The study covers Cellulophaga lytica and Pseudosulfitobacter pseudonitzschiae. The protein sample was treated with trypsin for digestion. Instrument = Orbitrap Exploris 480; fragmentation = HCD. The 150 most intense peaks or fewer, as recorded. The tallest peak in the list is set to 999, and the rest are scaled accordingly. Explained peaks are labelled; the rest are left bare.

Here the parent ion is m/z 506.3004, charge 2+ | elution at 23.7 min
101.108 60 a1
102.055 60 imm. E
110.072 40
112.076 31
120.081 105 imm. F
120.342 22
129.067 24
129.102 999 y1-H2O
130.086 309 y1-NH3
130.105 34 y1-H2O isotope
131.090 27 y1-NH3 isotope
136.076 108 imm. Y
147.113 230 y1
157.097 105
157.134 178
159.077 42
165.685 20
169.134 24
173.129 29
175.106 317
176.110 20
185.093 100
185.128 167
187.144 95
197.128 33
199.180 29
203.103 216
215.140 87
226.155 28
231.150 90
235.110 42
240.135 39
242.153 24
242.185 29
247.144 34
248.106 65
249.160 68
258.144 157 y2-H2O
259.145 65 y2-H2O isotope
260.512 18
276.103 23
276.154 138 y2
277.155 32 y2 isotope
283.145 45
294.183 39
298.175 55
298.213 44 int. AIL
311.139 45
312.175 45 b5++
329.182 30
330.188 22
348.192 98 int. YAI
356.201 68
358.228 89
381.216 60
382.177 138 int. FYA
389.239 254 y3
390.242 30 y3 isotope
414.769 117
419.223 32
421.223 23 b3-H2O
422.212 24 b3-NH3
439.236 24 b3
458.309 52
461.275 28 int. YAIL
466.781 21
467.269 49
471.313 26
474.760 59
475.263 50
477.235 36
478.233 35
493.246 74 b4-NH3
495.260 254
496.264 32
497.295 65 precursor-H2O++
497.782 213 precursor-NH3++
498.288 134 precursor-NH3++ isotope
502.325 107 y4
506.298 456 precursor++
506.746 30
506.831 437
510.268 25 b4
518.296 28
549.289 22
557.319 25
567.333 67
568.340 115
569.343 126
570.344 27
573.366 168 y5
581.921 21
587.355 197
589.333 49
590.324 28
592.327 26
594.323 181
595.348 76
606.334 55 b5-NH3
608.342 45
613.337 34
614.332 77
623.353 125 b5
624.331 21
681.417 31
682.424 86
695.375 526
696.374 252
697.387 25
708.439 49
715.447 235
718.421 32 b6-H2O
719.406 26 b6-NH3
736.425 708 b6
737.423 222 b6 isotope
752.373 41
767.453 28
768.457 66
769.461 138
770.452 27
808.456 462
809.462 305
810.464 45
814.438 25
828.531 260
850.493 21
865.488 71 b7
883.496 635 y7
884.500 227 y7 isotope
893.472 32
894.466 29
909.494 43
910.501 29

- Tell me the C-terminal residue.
  K, that is, lysine.

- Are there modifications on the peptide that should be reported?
  No, none.

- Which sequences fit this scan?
  KFYAILEK, high
Probable second peptide in the scan: TTITVNSFK (2+, m/z 505.78): 203.103 is b2 | 294.183 is y2 | 381.216 is y3 | 495.260 is y4 | 594.323 is y5 | 695.375 is y6 | 808.456 is y7